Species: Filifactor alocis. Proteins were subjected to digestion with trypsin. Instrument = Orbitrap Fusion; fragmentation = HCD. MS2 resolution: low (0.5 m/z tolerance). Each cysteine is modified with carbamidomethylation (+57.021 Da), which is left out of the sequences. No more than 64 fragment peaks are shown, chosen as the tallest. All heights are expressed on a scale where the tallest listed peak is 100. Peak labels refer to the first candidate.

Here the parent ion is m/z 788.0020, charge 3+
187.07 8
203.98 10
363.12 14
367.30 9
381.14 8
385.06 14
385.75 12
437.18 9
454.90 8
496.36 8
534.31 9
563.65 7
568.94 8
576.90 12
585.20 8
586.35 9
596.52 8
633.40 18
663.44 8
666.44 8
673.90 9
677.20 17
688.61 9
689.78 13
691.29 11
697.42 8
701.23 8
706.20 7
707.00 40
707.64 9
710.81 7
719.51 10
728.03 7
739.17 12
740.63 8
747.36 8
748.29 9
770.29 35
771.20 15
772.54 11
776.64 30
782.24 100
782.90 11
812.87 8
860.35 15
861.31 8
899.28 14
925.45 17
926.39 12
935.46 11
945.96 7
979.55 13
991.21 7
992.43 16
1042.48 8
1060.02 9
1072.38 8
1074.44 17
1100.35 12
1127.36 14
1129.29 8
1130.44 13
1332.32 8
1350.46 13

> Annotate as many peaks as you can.
203.98  y2
534.31  y5
633.40  y6
770.29  y7
385.75  y7 2+
899.28  y8
1127.36  y10
719.51  y12 2+
748.29  y13 2+
585.20  y15 3+
991.21  y17 2+
1060.02  y18 2+
707.00  y18 3+
381.14  b3
739.17  b6
1350.46  b11
979.55  b16 2+
187.07  y2-NH3
363.12  b3-H2O
1332.32  b11-H2O
782.24  precursor-H2O 3+
771.20  y7 isotope

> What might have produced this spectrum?
#1 ENHDNEEGYFDIEHVESNGK	confident, 99%

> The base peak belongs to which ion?
The peak at m/z 782.24 belongs to precursor-H2O 3+, i.e. the whole peptide after loss of water.

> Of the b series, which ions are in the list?
b3, b6, b11 and b16.